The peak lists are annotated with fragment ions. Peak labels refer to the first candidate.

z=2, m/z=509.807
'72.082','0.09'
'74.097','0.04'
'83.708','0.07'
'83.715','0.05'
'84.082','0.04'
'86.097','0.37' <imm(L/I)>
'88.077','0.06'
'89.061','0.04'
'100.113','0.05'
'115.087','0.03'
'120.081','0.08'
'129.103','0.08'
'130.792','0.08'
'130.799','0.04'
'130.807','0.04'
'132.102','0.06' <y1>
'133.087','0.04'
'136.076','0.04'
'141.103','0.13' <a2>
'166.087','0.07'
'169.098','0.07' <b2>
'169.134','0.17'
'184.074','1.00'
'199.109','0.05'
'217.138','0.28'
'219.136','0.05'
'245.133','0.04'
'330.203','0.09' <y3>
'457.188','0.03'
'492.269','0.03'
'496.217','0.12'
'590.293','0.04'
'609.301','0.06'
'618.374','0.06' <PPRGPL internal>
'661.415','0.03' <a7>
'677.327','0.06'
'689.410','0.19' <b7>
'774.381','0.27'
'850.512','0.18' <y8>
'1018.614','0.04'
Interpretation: APPRGPLPTL, probability 90%
Elemental formula: C47H79N13O12 | Calculated monoisotopic mass: 1017.5971 Da | Explained intensity: 27% | Backbone bonds with an ion: 3 of 9 | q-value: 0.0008 | From protein: E3 ubiquitin ligase TRAF3IP2 (TRAF3IP2, O43734) | Organism: Homo sapiens | Precursor neutral mass: 1017.599 Da | Order not shown by the fragments: A1-P2, P3-L7, P8-T9

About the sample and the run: The sample was obtained from Homo sapiens. Sample conditions: material: leukemic blasts; clinical group: acute myeloid leukemia; extract: MHC class I peptides. Enzyme: none (no digestion step). Mass spectrometer: Q Exactive HF.